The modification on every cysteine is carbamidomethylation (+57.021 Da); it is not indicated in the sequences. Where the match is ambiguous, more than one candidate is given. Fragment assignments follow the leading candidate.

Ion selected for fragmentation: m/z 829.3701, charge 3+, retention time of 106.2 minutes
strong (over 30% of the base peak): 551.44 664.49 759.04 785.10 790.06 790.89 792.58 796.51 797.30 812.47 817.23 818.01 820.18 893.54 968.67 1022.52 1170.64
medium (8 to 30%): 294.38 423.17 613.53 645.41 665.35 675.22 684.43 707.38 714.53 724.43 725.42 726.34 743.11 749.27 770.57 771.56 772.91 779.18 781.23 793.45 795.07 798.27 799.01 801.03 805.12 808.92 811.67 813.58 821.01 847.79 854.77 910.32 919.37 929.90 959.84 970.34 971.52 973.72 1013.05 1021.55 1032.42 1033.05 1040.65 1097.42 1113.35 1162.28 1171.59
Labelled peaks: y2 +FK 294.38, y4 +QE 551.44, y5 +I 664.49, y6 +Q 792.58, y7 +T 893.54, y8 +Q 1021.55, b7 725.42, b9 +VF 971.52, b17++ 968.67, b19++ +QE 1097.42, b20++ +F 1170.64, b7-H2O 707.38, b13-H3PO4++ 684.43, b13-H2O++ 724.43, b15-H3PO4++ 799.01, precursor-H3PO4+++ 796.51, y5 isotope 665.35, y6 isotope 793.45
Best hit: IEGGS[Phospho]SNVFSMFEQTQIQEFK
Probability: 40%
Next best: IEGGSS[Phospho]NVFSMFEQTQIQEFK (confidence 30%); IEGGSSNVFS[Phospho]MFEQTQIQEFK (confidence 30%)
The doubt is over which residue is modified.

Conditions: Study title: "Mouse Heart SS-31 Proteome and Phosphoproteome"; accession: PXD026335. Source organism: Mus musculus. Sample details: material: heart; extract: phosphopeptide enrichment (Fe-IMAC); method: LTQ Orbitrap Velos, CID ion trap MS/MS. The digest was prepared with trypsin. How were the ions fragmented? By CID. Low-resolution MS/MS; allow 0.5 m/z on fragment masses.